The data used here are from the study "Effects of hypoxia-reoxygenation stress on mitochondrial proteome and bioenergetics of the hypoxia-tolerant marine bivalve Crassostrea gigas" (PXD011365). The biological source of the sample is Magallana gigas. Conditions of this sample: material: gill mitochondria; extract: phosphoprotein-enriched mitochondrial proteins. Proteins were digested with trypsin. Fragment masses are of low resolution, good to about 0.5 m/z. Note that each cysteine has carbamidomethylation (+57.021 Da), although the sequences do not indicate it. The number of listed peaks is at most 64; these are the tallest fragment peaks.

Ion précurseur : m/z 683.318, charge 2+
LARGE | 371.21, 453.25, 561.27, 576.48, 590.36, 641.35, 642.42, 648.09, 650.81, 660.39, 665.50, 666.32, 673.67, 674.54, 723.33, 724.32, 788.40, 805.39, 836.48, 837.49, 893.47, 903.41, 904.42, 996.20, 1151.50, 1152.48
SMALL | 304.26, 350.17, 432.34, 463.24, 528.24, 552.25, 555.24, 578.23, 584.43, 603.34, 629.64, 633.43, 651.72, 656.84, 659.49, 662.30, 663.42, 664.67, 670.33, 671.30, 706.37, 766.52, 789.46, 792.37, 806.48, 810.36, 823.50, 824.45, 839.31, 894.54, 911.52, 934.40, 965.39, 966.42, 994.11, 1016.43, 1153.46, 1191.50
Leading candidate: ADYLDQVEQER
Match confidence: 0.99
Also possible: none
Modified residues: none
Chemical formula: C57H88N16O23
Matched intensity: 37%
Cleavages seen: 9 of 10
Observed mass: 1364.621 Da
Order not shown by the fragments: A1-D2
Peak identities: 304.26 (y2) | 432.34 (y3) | 561.27 (y4) | 660.39 (y5) | 788.40 (y6) | 903.41 (y7) | 1016.43 (y8) | 590.36 (y9²⁺) | 350.17 (b3) | 463.24 (b4) | 578.23 (b5) | 706.37 (b6) | 805.39 (b7) | 934.40 (b8) | 1191.50 (b10) | 674.54 (prec-H2O²⁺) | 789.46 (y6 isotope) | 806.48 (b7 isotope) | 904.42 (y7 isotope)